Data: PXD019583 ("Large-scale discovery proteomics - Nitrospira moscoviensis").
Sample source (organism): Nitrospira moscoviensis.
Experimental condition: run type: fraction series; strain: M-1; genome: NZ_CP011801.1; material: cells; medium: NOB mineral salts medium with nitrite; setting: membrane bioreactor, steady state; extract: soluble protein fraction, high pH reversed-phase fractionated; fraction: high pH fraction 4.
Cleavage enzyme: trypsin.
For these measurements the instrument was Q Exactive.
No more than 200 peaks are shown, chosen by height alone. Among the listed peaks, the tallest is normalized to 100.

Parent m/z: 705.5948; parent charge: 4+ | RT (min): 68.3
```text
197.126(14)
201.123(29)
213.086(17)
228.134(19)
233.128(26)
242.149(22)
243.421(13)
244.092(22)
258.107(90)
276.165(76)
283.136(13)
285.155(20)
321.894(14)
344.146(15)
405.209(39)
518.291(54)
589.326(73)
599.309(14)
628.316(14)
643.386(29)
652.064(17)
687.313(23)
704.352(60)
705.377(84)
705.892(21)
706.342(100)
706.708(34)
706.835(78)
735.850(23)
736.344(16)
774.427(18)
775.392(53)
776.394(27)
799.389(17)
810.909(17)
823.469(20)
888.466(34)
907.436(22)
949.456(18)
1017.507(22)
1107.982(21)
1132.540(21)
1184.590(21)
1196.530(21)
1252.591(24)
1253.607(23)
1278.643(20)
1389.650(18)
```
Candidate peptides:
  DAAIGKDQIGYINAHGTSTMADAIETR - 0.90
Formula: C118H191N35O43S
Calculated mass: 2818.3556 Da
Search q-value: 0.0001
Order not fixed by the main ion series: D1-A3, I4-K6, D7-Q8, I9-A14, G16-M20, A21-D22, T26-R27
Identified fragments: 228.13 [internal IN] | 242.15 [internal QI] | 244.09 [internal DQ] | 258.11 [b3] | 276.17 [y2] | 405.21 [y3] | 518.29 [y4] | 589.33 [y5] | 775.39 [y7] | 776.39 [y7 isotope] | 799.39 [b8] | 1132.54 [y21(2+)] | 1252.59 [y12] | 1389.65 [y13]